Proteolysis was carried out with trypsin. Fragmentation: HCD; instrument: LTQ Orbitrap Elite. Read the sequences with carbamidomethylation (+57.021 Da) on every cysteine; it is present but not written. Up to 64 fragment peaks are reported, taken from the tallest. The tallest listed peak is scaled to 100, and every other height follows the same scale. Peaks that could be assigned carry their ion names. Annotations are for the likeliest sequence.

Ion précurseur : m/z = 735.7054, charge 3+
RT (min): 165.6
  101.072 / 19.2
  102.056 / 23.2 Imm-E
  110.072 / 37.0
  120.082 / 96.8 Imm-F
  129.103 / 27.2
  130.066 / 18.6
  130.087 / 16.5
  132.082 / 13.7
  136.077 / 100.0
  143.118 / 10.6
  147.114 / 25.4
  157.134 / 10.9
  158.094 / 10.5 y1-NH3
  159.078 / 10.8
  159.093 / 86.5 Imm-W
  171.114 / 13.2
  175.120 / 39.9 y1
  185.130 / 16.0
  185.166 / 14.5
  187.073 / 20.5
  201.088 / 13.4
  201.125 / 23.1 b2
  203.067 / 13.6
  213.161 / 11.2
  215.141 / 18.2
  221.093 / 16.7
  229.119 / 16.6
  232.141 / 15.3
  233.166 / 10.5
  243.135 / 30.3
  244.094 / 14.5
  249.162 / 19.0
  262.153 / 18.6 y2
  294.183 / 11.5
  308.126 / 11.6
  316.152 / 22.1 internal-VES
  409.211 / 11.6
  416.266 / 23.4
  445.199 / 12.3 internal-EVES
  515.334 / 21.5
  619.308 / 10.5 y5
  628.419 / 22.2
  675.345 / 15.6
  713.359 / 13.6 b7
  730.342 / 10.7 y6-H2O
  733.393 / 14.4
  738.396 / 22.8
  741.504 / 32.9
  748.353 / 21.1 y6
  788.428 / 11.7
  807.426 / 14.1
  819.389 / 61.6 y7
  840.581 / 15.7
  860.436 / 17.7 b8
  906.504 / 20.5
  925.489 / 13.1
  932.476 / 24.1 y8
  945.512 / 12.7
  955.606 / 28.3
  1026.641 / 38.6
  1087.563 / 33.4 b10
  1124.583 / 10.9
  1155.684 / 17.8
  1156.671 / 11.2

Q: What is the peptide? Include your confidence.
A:
  SLRPSGDFLNWLAEEVESR | 0.99

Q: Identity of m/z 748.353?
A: It is y6 at m/z 748.353: the last 6 residues (EEVESR), charge 1+.

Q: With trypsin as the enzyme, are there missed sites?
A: Missed sites: 0.

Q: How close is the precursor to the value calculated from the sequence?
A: The expected m/z is 735.7027, making the error +3.7 ppm.